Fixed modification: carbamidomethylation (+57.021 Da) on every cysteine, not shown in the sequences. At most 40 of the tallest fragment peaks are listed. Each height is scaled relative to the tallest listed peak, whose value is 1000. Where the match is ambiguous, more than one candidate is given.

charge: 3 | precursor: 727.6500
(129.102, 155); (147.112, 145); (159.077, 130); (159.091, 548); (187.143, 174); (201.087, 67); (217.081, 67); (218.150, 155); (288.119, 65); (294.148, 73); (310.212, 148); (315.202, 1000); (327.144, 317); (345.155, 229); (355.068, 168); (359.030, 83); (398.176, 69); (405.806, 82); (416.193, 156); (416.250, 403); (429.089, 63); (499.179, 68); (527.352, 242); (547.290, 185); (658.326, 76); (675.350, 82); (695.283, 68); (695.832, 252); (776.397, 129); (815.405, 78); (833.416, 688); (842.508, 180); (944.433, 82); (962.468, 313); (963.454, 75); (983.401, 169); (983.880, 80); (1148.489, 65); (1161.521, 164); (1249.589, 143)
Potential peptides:
  ASWASENGETDAEGTQMTPAK (confidence 99%)
Chemical formula: C89H137N25O37S
Bond coverage: 12 of 20
Source protein: General transcription factor 3C polypeptide 1 (GTF3C1, Q12789)
Location: 1864-1884
Neutral mass: 2179.928 Da
Residues whose order the peaks leave open: A1-S2, S5-A12
Peak annotations:
y1-H2O: 129.102
y1: 147.112
b2: 159.077
Imm-W: 159.091
int(AE): 201.087
int(SE): 217.081
y2: 218.150
int(ASE): 288.119
y3: 315.202
b3-H2O: 327.144
b3: 345.155
b4: 416.193
y4: 416.250
y5: 547.290
y6-NH3: 658.326
y6: 675.350
y7: 776.397
y8-H2O: 815.405
y8: 833.416
y9: 962.468

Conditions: In terms of species, the sample is from Homo sapiens. Protein digestion was performed with trypsin. The method of fragmentation was HCD.